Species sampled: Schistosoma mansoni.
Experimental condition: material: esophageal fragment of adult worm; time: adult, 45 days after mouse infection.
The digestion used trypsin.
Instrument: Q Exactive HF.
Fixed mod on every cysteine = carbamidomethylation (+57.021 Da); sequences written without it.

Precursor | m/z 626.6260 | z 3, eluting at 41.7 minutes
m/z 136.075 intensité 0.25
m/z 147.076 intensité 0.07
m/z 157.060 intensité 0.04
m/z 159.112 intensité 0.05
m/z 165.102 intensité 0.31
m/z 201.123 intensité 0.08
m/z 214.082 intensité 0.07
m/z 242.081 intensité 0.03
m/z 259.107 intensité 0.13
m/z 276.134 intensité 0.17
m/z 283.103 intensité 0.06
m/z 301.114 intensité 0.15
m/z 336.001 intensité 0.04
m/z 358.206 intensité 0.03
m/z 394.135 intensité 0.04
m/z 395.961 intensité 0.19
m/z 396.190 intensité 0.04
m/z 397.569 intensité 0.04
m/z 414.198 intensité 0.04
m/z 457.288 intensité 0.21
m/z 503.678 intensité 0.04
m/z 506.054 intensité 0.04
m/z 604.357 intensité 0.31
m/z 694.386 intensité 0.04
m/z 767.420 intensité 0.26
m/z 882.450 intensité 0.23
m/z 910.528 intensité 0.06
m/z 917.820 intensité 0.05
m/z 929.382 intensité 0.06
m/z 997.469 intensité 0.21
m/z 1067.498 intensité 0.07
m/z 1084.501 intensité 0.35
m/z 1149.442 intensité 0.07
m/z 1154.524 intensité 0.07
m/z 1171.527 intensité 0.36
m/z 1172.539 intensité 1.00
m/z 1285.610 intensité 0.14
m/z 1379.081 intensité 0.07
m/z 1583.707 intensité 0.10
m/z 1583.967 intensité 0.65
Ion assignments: 457.288 [y4], 604.357 [y5 +F], 767.420 [y6 +Y], 882.450 [y7 +D], 997.469 [y8 +D], 1084.501 [y9 +S], 1171.527 [y10 +S], 276.134 [b2 +FQ], 1154.524 [y10-NH3], 259.107 [b2-NH3], 201.123 [SI internal], 136.075 [immonium Y]
Match: FQGSSSISSDDYFGRPK
Est. probability: 0.99
Mass error: -1.6 ppm
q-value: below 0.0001
Taxon: Schistosoma mansoni
Observed mass: 1876.856 Da